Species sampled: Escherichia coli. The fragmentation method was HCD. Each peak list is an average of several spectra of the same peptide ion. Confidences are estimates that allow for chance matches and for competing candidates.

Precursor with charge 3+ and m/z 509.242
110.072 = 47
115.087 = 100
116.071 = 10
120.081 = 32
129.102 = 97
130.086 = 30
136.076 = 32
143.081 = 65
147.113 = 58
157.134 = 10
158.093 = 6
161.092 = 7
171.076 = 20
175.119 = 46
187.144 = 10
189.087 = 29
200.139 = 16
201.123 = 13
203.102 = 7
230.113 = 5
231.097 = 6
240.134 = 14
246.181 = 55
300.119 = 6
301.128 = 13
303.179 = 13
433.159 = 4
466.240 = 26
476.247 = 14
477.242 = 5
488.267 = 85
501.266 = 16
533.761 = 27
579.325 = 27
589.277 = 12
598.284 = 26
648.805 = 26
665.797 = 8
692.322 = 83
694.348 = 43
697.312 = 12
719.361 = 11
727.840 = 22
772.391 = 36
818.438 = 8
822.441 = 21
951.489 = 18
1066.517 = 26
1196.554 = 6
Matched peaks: 175.119 y_1; 303.179 y_2; 466.240 y_3; 579.325 y_4; 694.348 y_5; 822.441 y_6; 951.489 y_7; 476.247 y_7++; 1066.517 y_8; 533.761 y_8++; 598.284 y_9++; 648.805 y_10++; 692.322 y_11++; 727.840 y_12++; 143.081 b_2; 230.113 b_3; 158.093 y_1-NH3; 589.277 y_9-H2O++; 115.087 a_2; 161.092 internal ST-CO; 171.076 internal ST-H2O; 189.087 internal ST; 203.102 internal TE-CO; 231.097 internal TE; 433.159 internal STEN[Deamidated]; 136.076 Y immonium
Likeliest peptide: AASTEN[Deamidated]EKDLYQR
ID confidence: 0.99
Explained intensity: 54% | Bond coverage: 12 of 12 | Protein: Respiratory nitrate reductase 1 beta chain (narH, P11349) | Position in protein: 283-295